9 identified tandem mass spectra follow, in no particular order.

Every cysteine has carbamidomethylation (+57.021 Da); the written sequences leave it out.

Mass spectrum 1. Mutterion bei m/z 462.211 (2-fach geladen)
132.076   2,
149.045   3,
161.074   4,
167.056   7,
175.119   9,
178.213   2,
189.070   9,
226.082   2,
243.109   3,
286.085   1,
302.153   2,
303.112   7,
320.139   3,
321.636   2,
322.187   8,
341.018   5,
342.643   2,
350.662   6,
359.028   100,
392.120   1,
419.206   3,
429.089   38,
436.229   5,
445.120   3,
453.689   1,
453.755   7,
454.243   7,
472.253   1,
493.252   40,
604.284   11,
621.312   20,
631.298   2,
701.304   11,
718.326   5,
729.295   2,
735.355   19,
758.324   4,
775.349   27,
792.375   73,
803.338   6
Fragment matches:
175.119  y1 +R
322.187  y2 +F
436.229  y3 +N
493.252  y4 +G
621.312  y5 +Q
735.355  y6 +N
792.375  y7 +G
189.070  b2 +MG
303.112  b3 +N
419.206  y3-NH3
604.284  y5-NH3
718.326  y6-NH3
775.349  y7-NH3
286.085  b3-NH3
161.074  a2
243.109  NQ internal
Putative peptide: MGNQGNFR, very strong, 99%

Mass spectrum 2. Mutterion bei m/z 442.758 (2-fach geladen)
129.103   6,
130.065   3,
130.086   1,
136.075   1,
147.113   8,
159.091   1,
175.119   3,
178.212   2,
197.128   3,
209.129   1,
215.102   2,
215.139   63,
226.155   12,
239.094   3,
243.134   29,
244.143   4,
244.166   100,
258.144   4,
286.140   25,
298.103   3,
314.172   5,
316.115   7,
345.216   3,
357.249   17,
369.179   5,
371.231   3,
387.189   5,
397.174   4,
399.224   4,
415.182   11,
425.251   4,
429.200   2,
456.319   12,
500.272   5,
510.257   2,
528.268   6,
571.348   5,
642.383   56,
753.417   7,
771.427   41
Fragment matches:
147.113  y1 +K
244.166  y2 +P
357.249  y3 +L
456.319  y4 +V
571.348  y5 +D
642.383  y6 +A
771.427  y7 +E
243.134  b2 +LE
314.172  b3 +A
429.200  b4 +D
528.268  b5 +V
129.103  y1-H2O
130.086  y1-NH3
226.155  y2-H2O
753.417  y7-H2O
510.257  b5-H2O
215.139  a2
500.272  a5
215.102  DV internal
286.140  ADV internal
298.103  EAD-H2O internal
316.115  EAD internal
399.224  ADVL internal
415.182  EADV internal
Putative peptide: LEADVLPK, very strong, 99%

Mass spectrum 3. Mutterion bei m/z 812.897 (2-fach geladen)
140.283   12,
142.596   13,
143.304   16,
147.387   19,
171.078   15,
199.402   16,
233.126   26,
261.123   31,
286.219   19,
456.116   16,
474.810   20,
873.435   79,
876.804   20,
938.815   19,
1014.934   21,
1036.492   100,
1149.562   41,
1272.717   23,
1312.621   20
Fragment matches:
873.435  y8
1036.492  y9 +Y
1149.562  y10 +I
1312.621  y11 +Y
233.126  PY-CO internal
261.123  PY internal
Putative peptide: NTPYIYGEVQSPEK, strong, 90%

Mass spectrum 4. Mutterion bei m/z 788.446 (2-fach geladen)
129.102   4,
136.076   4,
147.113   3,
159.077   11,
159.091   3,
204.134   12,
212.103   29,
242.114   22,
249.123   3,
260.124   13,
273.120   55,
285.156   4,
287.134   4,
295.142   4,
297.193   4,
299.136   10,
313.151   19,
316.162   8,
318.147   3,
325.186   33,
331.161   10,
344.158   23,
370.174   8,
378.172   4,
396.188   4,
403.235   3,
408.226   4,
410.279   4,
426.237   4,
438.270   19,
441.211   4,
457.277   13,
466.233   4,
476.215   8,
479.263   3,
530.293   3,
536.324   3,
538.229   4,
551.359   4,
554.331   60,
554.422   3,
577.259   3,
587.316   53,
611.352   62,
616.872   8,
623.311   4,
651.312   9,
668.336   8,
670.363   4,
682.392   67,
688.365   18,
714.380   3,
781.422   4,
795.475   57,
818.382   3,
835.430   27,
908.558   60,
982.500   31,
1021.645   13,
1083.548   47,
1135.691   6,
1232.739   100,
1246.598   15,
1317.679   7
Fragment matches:
147.113  y1 +K
204.134  y2 +G
457.277  y5 +PGV
554.331  y6 +P
611.352  y7 +G
682.392  y8 +A
795.475  y9 +I
908.558  y10 +I
1021.645  y11 +I
1135.691  y12 +N
1232.739  y13 +P
616.872  y13^2
159.077  b2 +TG
273.120  b3 +N
344.158  b4 +A
441.211  b5 +P
668.336  b7 +NI
781.422  b8 +I
129.102  y1-H2O
538.229  b6-NH3
651.312  b7-NH3
316.162  a4
212.103  PN internal
325.186  PNI internal
408.226  PPGVG internal
438.270  PNII internal
551.359  PNIII internal
Putative peptide: TGNAPNIIIAGPPGVGK, very strong, 99%

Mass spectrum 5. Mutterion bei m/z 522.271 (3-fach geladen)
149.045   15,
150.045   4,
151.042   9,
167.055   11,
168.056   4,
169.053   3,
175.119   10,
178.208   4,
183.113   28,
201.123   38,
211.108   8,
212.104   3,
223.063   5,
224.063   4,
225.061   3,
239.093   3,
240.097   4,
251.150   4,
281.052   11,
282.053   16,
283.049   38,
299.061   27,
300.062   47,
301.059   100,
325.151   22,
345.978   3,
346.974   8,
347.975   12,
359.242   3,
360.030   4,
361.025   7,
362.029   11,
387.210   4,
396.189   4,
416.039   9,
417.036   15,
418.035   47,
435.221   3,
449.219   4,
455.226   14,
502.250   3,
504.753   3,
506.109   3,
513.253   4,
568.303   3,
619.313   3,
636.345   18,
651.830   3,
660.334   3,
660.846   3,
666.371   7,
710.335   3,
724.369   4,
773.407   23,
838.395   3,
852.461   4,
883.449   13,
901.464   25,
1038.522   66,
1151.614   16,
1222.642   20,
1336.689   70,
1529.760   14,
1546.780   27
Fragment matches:
175.119  y1 +R
359.242  y3 +AL
636.345  y5 +NY
773.407  y6 +H
387.210  y6^2
901.464  y7 +Q
1038.522  y8 +H
1151.614  y9 +L
1222.642  y10 +A
1336.689  y11 +N
619.313  y5-NH3
660.334  y11-NH3^2
211.108  b2-H2O
325.151  b3-H2O
396.189  b4-H2O
513.253  b9-H2O^2
201.123  a2
Putative peptide: EVNALHQHNYALR, very strong, 99%

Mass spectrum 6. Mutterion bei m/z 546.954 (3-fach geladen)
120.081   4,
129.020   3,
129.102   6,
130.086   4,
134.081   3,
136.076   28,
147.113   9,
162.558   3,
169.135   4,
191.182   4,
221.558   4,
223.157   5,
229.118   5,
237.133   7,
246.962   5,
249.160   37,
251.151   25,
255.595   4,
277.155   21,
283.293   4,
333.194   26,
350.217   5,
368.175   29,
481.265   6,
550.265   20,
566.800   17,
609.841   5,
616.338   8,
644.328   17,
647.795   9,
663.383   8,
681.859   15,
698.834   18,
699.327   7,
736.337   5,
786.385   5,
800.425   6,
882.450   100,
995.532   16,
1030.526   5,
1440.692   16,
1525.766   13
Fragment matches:
147.113  y1 +K
333.194  y2 +W
882.450  y7
995.532  y8 +L
566.800  y9^2 +H
616.338  y10^2 +V
681.859  y11^2 +M
1525.766  y12 +Y
277.155  b2 +IY
644.328  b5 +MVH
129.102  y1-H2O
130.086  y1-NH3
249.160  a2
223.157  HL-CO internal
229.118  ID internal
237.133  VH internal
251.151  HL internal
350.217  VHL internal
368.175  MVH internal
550.265  PSHID internal
136.076  Imm-Y
Putative peptide: IYMVHLPSHIDWK, very strong, 99%

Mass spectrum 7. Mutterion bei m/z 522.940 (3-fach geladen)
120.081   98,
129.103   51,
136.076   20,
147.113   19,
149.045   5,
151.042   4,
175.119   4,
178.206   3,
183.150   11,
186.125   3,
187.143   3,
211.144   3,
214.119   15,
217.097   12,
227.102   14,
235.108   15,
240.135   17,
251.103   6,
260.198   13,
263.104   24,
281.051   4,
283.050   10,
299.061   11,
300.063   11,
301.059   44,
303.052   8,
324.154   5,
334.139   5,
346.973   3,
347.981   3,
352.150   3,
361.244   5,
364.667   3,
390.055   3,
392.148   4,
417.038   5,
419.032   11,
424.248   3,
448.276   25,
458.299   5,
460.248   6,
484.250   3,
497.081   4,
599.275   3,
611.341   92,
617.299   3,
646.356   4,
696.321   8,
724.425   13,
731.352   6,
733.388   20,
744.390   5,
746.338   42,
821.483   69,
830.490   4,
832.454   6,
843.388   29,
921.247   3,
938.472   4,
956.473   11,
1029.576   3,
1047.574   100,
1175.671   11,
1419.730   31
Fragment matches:
147.113  y1 +K
260.198  y2 +L
361.244  y3 +T
448.276  y4 +S
611.341  y5 +Y
724.425  y6 +I
821.483  y7 +P
1047.574  y9 +PE
1175.671  y10 +K
1419.730  y12 +DE
263.104  b2 +FD
392.148  b3 +E
617.299  b5 +KP
746.338  b6 +E
843.388  b7 +P
956.473  b8 +I
129.103  y1-H2O
1029.576  y9-H2O
364.667  b6-H2O^2
938.472  b8-H2O
235.108  a2
183.150  PI-CO internal
211.144  PI internal
227.102  PE internal
251.103  YS internal
324.154  PEP internal
334.139  YST-H2O internal
352.150  YST internal
120.081  Imm-F
136.076  Imm-Y
Putative peptide: FDEKPEPIYSTLK, very strong, 99%

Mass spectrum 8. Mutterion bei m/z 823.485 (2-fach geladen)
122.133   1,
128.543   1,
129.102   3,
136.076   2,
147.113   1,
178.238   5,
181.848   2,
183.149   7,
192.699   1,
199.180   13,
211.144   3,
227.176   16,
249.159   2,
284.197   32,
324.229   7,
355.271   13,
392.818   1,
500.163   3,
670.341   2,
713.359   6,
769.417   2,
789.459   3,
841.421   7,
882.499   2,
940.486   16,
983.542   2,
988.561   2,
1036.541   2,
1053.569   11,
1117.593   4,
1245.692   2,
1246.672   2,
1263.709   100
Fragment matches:
147.113  y1 +K
713.359  y6
841.421  y7 +Q
940.486  y8 +V
1053.569  y9 +I
1263.709  y11 +PI
227.176  b2 +LL
284.197  b3 +G
129.102  y1-H2O
1036.541  y9-NH3
1245.692  y11-H2O
1246.672  y11-NH3
199.180  a2
183.149  PI-CO internal
211.144  PI internal
324.229  PII internal
Putative peptide: LLGVPIIVQHTQAEK, very strong, 99%

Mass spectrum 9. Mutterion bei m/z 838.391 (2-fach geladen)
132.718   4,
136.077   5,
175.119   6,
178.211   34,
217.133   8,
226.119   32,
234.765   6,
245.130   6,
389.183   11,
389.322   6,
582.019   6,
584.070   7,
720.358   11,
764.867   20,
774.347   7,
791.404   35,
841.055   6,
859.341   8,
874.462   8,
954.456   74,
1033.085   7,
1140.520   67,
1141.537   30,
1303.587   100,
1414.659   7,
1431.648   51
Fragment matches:
175.119  y1 +R
720.358  y6
791.404  y7 +A
954.456  y8 +Y
1140.520  y9 +W
1303.587  y10 +Y
1431.648  y11 +Q
764.867  y12^2 +P
245.130  b2 +FP
217.133  a2
226.119  PQ internal
389.183  PQY internal
136.077  Imm-Y
Putative peptide: FPQYWYASEESLR, very strong, 99%

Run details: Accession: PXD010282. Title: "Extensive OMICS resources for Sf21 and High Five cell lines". Species listed for the study: Spodoptera frugiperda and Trichoplusia ni. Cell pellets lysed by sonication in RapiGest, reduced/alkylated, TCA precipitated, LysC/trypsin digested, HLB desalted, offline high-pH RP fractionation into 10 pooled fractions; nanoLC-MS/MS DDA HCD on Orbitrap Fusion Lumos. Digestion protease: trypsin. The software merged each recognised isotope cluster into one peak at charge 1.